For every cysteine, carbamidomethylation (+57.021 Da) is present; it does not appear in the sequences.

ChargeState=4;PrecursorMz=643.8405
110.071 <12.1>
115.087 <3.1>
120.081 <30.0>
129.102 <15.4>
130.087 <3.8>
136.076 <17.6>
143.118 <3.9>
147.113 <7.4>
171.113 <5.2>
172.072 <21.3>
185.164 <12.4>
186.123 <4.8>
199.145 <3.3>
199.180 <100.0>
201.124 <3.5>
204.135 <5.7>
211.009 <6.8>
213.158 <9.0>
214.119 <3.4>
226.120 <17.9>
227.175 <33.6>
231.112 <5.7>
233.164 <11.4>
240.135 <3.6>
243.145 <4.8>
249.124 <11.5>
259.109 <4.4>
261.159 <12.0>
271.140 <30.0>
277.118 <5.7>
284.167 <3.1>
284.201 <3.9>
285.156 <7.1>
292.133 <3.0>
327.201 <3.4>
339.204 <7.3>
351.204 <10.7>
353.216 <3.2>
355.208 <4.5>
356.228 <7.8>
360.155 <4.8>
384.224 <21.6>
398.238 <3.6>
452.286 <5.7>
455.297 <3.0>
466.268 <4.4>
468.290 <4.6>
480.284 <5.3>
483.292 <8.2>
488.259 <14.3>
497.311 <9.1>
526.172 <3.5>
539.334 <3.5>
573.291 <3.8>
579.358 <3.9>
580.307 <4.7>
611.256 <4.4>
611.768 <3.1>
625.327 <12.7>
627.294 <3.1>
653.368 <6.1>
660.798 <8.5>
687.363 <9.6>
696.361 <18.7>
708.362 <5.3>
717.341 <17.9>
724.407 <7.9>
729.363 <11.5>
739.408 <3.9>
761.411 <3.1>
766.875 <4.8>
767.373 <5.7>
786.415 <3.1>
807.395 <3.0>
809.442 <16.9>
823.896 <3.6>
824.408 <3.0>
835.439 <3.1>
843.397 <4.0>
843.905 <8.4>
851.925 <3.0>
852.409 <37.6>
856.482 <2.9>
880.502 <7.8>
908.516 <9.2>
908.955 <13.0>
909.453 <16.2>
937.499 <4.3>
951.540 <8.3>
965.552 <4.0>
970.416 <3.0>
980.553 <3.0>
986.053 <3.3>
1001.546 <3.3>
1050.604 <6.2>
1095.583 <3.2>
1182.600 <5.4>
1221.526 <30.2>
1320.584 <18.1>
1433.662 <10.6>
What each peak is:
147.113  y1 +K
284.167  y2 +H
355.208  y3 +A
468.290  y4 +L
539.334  y5 +A
653.368  y6 +N
724.407  y7 +A
880.502  y9 +GV
951.540  y10 +A
1050.604  y11 +V
277.118  b2 +EF
129.102  y1-18
130.087  y1-17
259.109  b2-18
360.155  b3-18
249.124  a2
110.071  Imm-H
120.081  Imm-F
136.076  Imm-Y
Top hit: EFTPQMQAAYQKVVAGVANALAHK - high, 90%
Mods: none
Precursor mass error: +2.4 ppm
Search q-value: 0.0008
From protein: Hemoglobin subunit delta (HBD, P02042)
Protein positions: 122-145
Measured neutral mass: 2571.333 Da
Order not fixed by the main ion series: E1-F2, T3-V13, G16-V17

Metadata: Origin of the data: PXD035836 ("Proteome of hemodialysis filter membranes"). Organism(s): Homo sapiens. The sample was digested using trypsin. MS2 fragmentation method: HCD.